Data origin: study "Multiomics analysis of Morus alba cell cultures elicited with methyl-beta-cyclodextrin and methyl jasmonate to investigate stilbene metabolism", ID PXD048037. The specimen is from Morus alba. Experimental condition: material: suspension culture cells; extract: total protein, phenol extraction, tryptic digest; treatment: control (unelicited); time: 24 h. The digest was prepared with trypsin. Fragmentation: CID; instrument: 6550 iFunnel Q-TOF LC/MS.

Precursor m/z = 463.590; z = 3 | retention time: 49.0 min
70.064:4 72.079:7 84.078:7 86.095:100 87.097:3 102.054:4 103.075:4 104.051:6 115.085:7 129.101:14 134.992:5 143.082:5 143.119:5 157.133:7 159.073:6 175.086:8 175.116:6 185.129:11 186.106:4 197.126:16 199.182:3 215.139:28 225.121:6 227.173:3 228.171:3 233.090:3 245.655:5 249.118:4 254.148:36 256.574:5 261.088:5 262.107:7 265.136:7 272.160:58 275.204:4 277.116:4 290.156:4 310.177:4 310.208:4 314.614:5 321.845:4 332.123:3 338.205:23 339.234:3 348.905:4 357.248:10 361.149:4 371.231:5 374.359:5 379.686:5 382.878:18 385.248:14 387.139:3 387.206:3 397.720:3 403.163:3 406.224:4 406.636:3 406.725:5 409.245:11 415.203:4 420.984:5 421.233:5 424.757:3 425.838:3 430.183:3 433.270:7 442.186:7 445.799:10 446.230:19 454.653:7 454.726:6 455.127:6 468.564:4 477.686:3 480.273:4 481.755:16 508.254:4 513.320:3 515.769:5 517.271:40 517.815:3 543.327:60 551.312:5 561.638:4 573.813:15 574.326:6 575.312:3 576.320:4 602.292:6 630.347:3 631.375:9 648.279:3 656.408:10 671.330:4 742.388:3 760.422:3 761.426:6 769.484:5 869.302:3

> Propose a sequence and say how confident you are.
ELLAAMEAADVKK
Reliability: very high

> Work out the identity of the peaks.
y2 = 275.204, y6 = 631.375, y7 = 760.422, y8^2+ = 446.230, y9^2+ = 481.755, y10^2+ = 517.271, y11^2+ = 573.813, y11^3+ = 382.878, y12^2+ = 630.347, y1-18 = 129.101, y3-17 = 357.248, y5-17^2+ = 272.160, b2-18 = 225.121, b3-18 = 338.205, b4-18 = 409.245, b5-18 = 480.273, a1 = 102.054, a2 = 215.139, int. AA = 143.082, int. LA-28 = 157.133, int. LA = 185.129, int. LL-28 = 199.182, int. LL = 227.173, int. VK = 228.171, int. ME = 261.088, int. LAAM = 387.206, int. AAME = 403.163, imm. V = 72.079, imm. L/I = 86.095, imm. M = 104.051, imm. L/I iso1 = 87.097